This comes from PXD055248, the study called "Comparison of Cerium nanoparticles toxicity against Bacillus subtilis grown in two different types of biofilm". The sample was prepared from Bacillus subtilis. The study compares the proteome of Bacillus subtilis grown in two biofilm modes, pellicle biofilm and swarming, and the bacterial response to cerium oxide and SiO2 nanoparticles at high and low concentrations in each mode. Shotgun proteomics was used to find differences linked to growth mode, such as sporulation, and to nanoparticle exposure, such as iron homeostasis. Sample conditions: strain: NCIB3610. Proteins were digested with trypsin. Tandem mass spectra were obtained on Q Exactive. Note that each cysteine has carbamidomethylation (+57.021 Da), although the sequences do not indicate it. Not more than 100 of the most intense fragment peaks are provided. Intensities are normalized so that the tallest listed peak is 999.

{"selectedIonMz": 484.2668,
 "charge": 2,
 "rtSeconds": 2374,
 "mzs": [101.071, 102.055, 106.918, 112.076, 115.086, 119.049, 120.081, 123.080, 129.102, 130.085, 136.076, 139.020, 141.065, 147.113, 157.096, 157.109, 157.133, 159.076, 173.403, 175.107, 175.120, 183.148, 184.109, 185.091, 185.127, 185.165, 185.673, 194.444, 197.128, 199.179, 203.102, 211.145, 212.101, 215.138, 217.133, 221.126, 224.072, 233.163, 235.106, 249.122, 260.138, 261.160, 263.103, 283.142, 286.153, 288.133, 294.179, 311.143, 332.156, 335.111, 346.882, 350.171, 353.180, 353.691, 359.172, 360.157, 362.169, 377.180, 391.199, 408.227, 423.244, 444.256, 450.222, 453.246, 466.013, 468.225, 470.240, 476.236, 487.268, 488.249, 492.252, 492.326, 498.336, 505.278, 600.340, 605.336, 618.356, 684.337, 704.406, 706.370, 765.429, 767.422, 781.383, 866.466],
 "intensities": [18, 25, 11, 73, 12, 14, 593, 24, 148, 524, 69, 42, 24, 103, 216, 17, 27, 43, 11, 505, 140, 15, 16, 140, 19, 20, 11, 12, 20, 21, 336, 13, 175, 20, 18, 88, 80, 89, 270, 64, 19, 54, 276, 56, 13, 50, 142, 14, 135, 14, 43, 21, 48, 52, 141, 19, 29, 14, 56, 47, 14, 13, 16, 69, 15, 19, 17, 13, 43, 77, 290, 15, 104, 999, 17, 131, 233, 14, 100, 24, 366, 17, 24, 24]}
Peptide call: TTFLPNFK [near certain]
PTMs: none
Molecular formula: C47H70N10O12
Monoisotopic mass: 966.5175 Da
Share of listed intensity explained: 65%
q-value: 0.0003
From protein: scyllo-inositol 2-dehydrogenase (NADP(+)) IolU (iolU, O05265)
Taxon: Bacillus subtilis
Observed mass: 966.519 Da
Order taken from the database: none
Annotated peaks: 147.11 = y1 +K | 294.18 = y2 +F | 408.23 = y3 +N | 505.28 = y4 +P | 618.36 = y5 +L | 765.43 = y6 +F | 866.47 = y7 +T | 203.10 = b2 +TT | 350.17 = b3 +F | 129.10 = y1-H2O | 130.09 = y1-NH3 | 391.20 = y3-NH3 | 487.27 = y4-H2O | 488.25 = y4-NH3 | 185.09 = b2-H2O | 332.16 = b3-H2O | 175.11 = a2 | 183.15 = LP-CO internal | 184.11 = PN-CO internal | 211.15 = LP internal | 212.10 = PN internal | 221.13 = TF-CO internal | 233.16 = FL-CO internal | 249.12 = TF internal | 261.16 = FL internal | 359.17 = PNF internal | 120.08 = immonium F